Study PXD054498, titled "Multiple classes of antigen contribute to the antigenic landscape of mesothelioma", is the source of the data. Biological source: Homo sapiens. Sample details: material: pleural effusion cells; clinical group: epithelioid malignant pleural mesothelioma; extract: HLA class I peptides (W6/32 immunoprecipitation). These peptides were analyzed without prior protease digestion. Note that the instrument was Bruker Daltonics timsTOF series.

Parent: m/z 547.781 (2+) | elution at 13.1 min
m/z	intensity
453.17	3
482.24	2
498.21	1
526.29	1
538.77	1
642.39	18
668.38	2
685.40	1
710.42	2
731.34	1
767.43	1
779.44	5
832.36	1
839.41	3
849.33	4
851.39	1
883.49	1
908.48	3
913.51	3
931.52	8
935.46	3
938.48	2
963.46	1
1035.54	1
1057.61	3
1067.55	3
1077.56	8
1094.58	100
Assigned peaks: 642.39 is y6, 779.44 is y7, 908.48 is y8, 453.17 is b4, 963.46 is b9, 482.24 is b9++, 832.36 is b8-H2O, 935.46 is a9, 538.77 is prec-H2O++
Possible identities:
- GEEHPRGSIL (confidence 90%)
Modifications: none; Theoretical neutral mass: 1093.5516 Da; Explained intensity: 20%; Bonds covered: 4 of 9; Observed mass: 1093.547 Da; Order taken from the database: G1-E2, P5-I9